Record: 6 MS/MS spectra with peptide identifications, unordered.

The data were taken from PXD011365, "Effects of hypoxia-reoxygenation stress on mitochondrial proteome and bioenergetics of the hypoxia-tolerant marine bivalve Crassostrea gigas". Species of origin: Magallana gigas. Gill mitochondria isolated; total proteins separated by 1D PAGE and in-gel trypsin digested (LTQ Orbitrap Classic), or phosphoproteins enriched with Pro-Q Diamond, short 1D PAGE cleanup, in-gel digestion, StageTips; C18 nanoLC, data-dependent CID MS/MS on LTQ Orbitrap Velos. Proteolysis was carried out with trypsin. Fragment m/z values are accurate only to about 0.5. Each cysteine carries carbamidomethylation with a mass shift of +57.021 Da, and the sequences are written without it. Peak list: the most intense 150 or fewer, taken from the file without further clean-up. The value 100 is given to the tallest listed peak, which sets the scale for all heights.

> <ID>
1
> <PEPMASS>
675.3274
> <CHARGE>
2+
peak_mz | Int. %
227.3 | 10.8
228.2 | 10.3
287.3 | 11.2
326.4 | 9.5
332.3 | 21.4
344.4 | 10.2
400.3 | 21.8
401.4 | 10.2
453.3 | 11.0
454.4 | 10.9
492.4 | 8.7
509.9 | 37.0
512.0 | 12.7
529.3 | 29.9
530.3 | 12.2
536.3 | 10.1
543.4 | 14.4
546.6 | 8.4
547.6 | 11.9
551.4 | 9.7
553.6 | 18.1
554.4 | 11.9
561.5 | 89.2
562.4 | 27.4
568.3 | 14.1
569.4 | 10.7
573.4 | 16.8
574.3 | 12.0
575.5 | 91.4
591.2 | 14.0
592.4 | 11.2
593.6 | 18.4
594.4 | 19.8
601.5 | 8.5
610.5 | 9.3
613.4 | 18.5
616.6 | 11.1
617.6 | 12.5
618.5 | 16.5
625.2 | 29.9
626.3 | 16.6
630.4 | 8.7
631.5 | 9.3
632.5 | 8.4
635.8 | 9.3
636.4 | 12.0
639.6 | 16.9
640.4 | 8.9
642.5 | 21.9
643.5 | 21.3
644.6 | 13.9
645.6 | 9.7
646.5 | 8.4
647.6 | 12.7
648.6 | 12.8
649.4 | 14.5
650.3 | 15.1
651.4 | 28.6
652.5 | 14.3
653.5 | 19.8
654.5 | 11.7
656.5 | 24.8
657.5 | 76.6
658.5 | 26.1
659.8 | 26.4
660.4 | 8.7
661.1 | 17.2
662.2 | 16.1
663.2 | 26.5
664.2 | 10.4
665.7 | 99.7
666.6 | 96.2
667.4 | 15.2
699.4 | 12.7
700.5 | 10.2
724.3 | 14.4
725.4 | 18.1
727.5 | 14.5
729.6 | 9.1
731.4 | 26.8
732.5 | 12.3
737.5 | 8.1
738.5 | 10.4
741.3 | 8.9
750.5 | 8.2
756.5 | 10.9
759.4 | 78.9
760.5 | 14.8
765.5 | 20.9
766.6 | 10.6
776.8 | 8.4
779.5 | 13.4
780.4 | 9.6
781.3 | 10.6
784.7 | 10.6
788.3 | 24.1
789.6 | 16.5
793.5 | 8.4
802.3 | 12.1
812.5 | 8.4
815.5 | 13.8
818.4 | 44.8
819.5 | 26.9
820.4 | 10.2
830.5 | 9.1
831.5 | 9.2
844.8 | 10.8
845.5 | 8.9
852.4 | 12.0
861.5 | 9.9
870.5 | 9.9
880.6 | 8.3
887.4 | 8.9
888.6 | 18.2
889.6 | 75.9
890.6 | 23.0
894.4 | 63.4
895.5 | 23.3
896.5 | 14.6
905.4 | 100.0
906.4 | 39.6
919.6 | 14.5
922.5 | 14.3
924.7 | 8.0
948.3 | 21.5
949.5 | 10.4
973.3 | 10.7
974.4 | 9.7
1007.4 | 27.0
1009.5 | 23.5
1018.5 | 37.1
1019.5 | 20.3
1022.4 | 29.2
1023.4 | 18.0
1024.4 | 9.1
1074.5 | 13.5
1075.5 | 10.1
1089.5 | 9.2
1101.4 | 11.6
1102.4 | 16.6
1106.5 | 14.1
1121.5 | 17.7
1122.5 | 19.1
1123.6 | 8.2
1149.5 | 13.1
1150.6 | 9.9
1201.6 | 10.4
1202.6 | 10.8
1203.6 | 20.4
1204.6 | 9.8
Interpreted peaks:
y(5)+	594.4
y(6)+ +H	731.4
y(7)+ +S	818.4
y(8)+ +S	905.4
y(9)+ +L	1018.5
y(9)++	509.9
y(10)+ +M	1149.5
y(10)++	575.5
b(3)+ +SLM	332.3
b(7)+	756.5
b(8)+ +N	870.5
b(10)+ +FG	1074.5
b(11)+ +E	1203.6
b(8)-H2O+	852.4
y(6)+ 13C	732.5
y(7)+ 13C	819.5
y(8)+ 13C	906.4
y(9)+ 13C	1019.5
b(10)+ 13C	1075.5
y(10)+ 13C	1150.6
b(11)+ 13C	1204.6
Candidate sequences: {"SLMLSSHNFGEK": "99%"}
Molecular formula: C58H92N16O19S | Backbone bonds with an ion: 9 of 11 | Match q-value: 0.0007 | Protein: 2-oxoglutarate dehydrogenase, mitochondrial (A0A8W8HLX2)

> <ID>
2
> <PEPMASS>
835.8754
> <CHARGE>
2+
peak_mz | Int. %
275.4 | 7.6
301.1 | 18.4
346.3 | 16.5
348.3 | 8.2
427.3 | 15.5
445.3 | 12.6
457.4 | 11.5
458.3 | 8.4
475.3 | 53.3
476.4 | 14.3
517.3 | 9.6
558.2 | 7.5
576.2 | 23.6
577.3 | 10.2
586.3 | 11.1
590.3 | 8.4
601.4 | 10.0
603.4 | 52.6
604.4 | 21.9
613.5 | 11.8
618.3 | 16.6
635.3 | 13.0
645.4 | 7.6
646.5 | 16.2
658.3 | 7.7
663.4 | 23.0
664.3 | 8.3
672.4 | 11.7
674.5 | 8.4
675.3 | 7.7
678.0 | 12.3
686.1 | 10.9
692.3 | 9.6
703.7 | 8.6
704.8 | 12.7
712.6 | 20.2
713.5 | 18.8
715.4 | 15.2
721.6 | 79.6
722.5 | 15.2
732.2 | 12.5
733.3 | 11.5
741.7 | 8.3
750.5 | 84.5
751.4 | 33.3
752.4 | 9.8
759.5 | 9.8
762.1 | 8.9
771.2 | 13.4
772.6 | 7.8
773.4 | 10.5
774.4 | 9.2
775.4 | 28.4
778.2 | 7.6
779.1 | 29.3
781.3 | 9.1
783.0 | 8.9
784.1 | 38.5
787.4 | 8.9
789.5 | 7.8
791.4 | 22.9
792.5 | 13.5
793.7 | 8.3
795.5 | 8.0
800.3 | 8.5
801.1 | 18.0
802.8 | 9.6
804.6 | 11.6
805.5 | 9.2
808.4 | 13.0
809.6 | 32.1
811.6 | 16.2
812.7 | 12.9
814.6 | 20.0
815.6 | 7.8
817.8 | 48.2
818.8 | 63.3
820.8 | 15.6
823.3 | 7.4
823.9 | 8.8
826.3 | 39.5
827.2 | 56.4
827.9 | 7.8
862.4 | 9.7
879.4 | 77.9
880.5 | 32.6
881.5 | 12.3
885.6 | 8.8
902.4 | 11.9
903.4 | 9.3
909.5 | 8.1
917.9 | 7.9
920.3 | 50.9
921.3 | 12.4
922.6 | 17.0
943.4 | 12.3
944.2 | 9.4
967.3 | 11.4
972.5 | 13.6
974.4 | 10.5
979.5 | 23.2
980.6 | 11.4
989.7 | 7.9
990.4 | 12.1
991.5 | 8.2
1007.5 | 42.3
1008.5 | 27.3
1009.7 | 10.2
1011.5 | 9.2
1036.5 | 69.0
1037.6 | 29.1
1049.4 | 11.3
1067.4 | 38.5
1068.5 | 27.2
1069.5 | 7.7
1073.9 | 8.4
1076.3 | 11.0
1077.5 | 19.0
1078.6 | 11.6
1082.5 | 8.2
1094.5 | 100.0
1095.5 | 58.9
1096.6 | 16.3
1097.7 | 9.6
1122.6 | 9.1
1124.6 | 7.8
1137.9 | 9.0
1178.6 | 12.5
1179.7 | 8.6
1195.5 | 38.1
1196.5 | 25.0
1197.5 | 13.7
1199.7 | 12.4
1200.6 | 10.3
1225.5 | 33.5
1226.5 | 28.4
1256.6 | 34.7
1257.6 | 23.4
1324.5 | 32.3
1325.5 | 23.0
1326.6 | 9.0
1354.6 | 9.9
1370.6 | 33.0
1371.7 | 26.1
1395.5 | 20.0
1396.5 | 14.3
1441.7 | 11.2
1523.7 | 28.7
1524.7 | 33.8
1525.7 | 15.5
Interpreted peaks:
y(4)+	517.3
y(5)+ +E	646.5
y(6)+ +E	775.4
y(7)+ +F	922.6
y(8)+ +G	979.5
y(9)+ +G	1036.5
y(10)+ +Y	1199.7
y(11)+ +G	1256.6
y(12)+ +N	1370.6
y(13)++ +W	779.1
b(2)+ +NW	301.1
b(5)+ +NGY	635.3
b(6)+ +G	692.3
b(12)+	1395.5
b(13)+ +E	1524.7
b(5)-NH3+	618.3
b(9)-H2O+	1007.5
precursor-H2O++	827.2
y(8)+ 13C	980.6
b(9)-H2O+ 13C	1008.5
y(9)+ 13C	1037.6
y(10)+ 13C	1200.6
y(11)+ 13C	1257.6
y(12)+ 13C	1371.7
b(12)+ 13C	1396.5
b(13)+ 13C	1525.7
Candidate sequences: {"NWNGYGGFEELQEK": "99%"}
Molecular formula: C75H103N19O25 | Backbone bonds with an ion: 12 of 13 | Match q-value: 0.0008

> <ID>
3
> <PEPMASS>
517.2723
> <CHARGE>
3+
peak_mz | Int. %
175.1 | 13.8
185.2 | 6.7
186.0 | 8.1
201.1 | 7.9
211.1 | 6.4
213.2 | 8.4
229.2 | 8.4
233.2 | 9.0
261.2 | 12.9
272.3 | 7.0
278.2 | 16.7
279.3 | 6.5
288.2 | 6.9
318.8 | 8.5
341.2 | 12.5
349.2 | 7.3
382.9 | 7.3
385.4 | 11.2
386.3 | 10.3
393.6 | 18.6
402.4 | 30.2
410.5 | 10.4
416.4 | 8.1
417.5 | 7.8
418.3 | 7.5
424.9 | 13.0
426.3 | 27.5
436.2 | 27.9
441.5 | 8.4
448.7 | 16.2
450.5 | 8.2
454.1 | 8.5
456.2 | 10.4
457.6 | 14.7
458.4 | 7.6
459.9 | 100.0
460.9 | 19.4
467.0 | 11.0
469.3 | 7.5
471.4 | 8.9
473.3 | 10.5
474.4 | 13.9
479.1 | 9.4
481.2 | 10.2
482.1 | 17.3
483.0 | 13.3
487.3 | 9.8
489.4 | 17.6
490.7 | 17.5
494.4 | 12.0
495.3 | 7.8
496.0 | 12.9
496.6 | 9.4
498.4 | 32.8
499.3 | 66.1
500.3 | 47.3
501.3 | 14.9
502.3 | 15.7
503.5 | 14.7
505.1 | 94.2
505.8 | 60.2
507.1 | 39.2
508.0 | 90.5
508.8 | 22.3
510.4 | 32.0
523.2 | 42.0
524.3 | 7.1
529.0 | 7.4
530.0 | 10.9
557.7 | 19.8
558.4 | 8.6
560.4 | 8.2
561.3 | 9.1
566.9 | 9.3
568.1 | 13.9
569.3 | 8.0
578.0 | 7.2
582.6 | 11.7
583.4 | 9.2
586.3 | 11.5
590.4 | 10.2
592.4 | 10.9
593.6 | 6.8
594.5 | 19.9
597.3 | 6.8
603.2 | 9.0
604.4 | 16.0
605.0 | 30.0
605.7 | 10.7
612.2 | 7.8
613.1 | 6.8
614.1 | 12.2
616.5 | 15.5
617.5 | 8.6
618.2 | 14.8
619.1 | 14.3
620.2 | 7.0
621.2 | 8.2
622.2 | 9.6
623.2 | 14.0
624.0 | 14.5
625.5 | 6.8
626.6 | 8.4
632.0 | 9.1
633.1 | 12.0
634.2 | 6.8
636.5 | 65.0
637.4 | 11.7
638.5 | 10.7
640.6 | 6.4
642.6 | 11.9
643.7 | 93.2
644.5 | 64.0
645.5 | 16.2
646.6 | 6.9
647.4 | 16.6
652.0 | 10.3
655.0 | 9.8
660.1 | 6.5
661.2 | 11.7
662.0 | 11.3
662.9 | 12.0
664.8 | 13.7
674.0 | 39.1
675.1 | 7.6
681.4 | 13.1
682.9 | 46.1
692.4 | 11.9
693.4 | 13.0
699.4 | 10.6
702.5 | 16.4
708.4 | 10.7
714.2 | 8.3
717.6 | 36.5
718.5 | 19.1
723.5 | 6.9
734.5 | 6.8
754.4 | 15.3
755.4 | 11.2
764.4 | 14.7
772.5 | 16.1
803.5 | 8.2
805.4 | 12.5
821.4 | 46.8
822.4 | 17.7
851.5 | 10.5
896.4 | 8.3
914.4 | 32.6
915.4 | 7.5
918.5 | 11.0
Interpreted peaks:
y(3)+ +TTK	349.2
y(4)+ +S	436.2
y(5)+ +S	523.2
y(6)+ +I	636.5
y(7)+ +Q	764.4
y(7)++	382.9
y(8)+ +S	851.5
y(8)++	426.3
y(12)++	647.4
y(13)++ +A	682.9
b(2)+ +NA	186.0
b(5)+ +AEL	499.3
b(6)+ +S	586.3
b(7)+ +L	699.4
b(9)+ +SQ	914.4
b(13)++	652.0
b(14)++ +T	702.5
b(5)-H2O+	481.2
y(5)+ 13C	524.3
y(6)+ 13C	637.4
b(9)+ 13C	915.4
Candidate sequences: {"NAAELSLSQISSTTK": "99%"}
Molecular formula: C64H112N18O26 | Backbone bonds with an ion: 12 of 14 | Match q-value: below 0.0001

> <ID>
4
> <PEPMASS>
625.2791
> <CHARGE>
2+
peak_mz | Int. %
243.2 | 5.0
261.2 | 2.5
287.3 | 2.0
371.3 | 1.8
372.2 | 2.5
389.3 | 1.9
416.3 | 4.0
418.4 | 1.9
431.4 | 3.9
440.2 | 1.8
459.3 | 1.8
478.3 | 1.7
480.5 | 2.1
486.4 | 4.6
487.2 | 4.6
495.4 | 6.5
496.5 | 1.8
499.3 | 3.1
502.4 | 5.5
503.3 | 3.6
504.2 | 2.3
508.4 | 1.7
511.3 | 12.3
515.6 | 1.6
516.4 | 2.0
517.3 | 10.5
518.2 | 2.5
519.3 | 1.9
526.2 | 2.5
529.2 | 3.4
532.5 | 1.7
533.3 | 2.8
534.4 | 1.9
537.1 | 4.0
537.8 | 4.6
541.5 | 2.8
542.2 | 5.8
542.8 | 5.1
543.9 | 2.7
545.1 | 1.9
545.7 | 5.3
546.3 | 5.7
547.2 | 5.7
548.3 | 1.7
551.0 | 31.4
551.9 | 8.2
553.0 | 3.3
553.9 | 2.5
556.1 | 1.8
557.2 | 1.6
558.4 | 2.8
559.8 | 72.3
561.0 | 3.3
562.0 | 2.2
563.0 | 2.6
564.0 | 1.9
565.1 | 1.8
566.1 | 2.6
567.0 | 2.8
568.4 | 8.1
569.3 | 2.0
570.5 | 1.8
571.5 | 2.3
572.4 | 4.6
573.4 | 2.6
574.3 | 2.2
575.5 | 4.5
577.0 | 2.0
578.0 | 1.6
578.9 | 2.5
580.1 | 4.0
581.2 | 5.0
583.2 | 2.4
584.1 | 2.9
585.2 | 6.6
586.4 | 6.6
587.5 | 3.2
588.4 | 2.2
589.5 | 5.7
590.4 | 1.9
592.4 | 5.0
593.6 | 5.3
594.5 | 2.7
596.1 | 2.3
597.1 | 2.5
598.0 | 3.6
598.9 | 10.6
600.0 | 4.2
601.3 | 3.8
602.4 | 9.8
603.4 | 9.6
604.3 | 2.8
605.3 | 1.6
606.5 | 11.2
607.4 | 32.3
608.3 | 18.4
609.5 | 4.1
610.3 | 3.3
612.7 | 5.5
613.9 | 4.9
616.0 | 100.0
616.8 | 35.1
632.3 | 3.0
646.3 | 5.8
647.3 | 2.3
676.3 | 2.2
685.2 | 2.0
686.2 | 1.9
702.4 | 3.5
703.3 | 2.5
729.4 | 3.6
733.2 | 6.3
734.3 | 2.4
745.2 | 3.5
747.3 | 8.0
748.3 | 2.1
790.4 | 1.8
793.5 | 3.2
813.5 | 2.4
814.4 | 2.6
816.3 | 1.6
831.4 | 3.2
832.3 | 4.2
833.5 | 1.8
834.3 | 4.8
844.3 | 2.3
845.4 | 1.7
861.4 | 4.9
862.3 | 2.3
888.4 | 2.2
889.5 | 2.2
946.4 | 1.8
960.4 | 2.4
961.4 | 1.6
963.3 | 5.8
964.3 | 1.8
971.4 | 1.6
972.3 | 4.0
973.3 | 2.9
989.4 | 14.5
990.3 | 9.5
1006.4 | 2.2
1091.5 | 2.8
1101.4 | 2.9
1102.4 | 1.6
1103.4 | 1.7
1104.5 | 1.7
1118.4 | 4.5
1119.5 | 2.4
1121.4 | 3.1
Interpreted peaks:
y(6)+	733.2
y(7)+ +T	834.3
y(8)+ +E	963.3
y(9)+ +K	1091.5
b(5)+	517.3
b(6)+ +D	632.3
b(7)+ +D	747.3
b(8)+ +N	861.4
b(9)+ +Q	989.4
b(10)+ +E	1118.4
b(10)++	559.8
y(3)-NH3+	372.2
b(5)-H2O+	499.3
b(8)-NH3+	844.3
b(9)-NH3+	972.3
b(10)-NH3+	1101.4
precursor-H2O++	616.0
b(5)+ 13C	518.2
y(6)+ 13C	734.3
b(7)+ 13C	748.3
b(8)+ 13C	862.3
y(8)+ 13C	964.3
b(9)-NH3+ 13C	973.3
b(9)+ 13C	990.3
b(10)-NH3+ 13C	1102.4
b(10)+ 13C	1119.5
Candidate sequences: {"SAKETDDNQEL": "99%"}
Molecular formula: C49H80N14O24 | Backbone bonds with an ion: 9 of 10 | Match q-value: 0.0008

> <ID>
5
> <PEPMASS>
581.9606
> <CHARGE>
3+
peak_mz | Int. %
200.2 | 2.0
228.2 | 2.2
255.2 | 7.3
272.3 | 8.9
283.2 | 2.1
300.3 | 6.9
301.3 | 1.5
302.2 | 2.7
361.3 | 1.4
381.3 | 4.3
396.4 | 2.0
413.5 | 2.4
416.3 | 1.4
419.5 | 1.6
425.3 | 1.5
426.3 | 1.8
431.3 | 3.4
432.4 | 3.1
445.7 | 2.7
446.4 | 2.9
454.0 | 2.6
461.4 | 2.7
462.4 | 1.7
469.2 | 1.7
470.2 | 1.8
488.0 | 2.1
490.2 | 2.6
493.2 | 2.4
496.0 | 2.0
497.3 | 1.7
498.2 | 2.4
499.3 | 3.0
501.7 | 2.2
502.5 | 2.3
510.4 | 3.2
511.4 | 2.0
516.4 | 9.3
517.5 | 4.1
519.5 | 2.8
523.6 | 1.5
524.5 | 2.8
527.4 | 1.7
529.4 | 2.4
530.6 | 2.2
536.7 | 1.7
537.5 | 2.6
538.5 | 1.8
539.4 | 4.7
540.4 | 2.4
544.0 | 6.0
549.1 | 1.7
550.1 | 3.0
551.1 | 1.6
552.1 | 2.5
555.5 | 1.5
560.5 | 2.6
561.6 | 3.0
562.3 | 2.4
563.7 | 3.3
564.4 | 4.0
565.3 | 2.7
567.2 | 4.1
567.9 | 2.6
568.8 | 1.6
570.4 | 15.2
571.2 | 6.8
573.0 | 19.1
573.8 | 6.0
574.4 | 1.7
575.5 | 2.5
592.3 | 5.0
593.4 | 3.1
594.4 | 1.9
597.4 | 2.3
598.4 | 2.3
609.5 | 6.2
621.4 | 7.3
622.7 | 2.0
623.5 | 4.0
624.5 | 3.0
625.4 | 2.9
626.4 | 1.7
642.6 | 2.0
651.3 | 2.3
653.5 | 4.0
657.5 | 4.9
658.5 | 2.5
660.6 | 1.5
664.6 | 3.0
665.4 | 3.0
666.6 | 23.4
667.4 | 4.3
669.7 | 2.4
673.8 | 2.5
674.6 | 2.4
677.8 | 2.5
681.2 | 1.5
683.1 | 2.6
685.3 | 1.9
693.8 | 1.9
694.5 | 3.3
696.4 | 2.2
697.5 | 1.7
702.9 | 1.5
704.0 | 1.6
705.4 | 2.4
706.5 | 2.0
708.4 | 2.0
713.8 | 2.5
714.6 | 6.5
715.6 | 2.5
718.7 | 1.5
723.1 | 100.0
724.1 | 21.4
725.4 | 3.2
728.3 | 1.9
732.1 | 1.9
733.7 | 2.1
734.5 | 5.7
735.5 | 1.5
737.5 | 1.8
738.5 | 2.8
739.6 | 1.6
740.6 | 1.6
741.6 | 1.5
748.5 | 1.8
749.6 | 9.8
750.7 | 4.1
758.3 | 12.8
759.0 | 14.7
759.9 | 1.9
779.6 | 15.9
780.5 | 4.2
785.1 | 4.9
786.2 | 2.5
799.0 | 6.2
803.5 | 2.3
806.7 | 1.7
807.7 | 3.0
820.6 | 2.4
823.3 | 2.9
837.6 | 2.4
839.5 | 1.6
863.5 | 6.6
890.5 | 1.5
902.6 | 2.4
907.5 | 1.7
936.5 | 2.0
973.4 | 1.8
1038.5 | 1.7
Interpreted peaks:
y(9)++	516.4
y(12)++ +NGE	666.6
y(13)++ +L	723.1
y(14)++ +L	779.6
b(2)+ +WL	300.3
a(2)+	272.3
Candidate sequences: {"WLLNGEGHIVEDFSK": "99%"}
Molecular formula: C80H118N20O24 | Backbone bonds with an ion: 4 of 14 | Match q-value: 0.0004

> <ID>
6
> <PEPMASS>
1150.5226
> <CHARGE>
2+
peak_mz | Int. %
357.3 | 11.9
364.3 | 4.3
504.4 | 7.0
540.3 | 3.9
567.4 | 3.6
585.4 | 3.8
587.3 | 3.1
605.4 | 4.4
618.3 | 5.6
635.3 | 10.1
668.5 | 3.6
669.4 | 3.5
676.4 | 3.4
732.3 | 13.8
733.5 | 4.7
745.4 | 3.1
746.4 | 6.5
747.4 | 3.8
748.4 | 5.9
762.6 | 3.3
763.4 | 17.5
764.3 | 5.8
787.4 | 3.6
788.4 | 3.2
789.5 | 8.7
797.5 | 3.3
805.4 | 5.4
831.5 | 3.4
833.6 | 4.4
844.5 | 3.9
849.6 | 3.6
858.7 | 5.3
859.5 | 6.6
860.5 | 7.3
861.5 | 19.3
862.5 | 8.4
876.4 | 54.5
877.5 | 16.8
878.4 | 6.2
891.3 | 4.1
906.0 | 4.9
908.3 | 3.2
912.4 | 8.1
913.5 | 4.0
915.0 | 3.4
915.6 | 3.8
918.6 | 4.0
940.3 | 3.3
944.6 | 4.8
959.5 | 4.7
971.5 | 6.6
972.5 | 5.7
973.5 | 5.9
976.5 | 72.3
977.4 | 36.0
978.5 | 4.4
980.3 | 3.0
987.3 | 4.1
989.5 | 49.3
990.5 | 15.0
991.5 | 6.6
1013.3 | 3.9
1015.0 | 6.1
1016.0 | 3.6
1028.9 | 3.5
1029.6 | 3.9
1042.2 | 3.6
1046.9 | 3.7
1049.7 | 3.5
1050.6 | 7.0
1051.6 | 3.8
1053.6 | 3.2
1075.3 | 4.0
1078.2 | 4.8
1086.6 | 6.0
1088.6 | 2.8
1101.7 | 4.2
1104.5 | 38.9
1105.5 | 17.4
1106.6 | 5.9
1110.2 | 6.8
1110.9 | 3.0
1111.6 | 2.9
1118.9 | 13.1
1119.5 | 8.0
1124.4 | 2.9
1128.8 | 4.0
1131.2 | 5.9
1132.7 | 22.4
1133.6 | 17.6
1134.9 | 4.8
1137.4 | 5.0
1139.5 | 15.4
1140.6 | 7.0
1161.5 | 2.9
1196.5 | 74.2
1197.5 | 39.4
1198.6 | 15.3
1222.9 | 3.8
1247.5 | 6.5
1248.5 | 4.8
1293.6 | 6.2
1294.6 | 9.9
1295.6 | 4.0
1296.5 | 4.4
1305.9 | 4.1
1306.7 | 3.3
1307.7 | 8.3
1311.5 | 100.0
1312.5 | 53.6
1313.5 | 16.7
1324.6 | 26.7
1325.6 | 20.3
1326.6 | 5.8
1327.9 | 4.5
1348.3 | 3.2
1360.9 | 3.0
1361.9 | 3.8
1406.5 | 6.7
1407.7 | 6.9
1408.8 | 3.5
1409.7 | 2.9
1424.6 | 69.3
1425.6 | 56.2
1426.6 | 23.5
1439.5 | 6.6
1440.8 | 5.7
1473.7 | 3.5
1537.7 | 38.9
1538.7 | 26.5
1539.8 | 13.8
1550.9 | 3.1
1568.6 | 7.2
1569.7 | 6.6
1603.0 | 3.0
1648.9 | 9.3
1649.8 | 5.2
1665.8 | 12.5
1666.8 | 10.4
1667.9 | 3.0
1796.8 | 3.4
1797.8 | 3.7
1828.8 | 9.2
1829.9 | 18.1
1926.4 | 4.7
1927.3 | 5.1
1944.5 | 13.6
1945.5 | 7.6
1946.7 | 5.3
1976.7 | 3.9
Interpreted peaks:
y(3)+ +PIK	357.3
y(4)+ +M[Oxidation]	504.4
y(5)+ +N	618.3
y(6)+ +N	732.3
y(7)+ +E	861.5
y(8)+ +D	976.5
y(9)+ +Y	1139.5
y(10)+ +G	1196.5
y(11)+ +D	1311.5
y(12)+ +I	1424.6
y(13)+ +I	1537.7
y(14)+ +Q	1665.8
y(15)+ +Y	1828.8
b(6)+	635.3
b(7)+ +Q	763.4
b(8)+ +I	876.4
b(9)+ +I	989.5
b(10)+ +D	1104.5
b(11)+ +G	1161.5
b(12)+ +Y	1324.6
b(13)+ +D	1439.5
b(14)+ +E	1568.6
b(16)+ +NN	1796.8
y(8)-NH3+	959.5
y(11)-H2O+	1293.6
y(11)-NH3+	1294.6
y(12)-H2O+	1406.5
y(12)-NH3+	1407.7
b(7)-H2O+	745.4
b(9)-H2O+	971.5
b(10)-H2O+	1086.6
b(12)-NH3+	1307.7
y(6)+ 13C	733.5
b(7)+ 13C	764.3
y(7)+ 13C	862.5
b(8)+ 13C	877.5
y(8)+ 13C	977.4
b(9)+ 13C	990.5
b(10)+ 13C	1105.5
y(9)+ 13C	1140.6
y(10)+ 13C	1197.5
y(11)-NH3+ 13C	1295.6
y(11)+ 13C	1312.5
b(12)+ 13C	1325.6
y(12)-NH3+ 13C	1408.8
y(12)+ 13C	1425.6
y(13)+ 13C	1538.7
b(14)+ 13C	1569.7
y(14)+ 13C	1666.8
b(16)+ 13C	1797.8
Candidate sequences: {"AEAAEYQIIDGYDENNM[Oxidation]PIK": "99%"}
Molecular formula: C99H150N24O37S | Backbone bonds with an ion: 13 of 19 | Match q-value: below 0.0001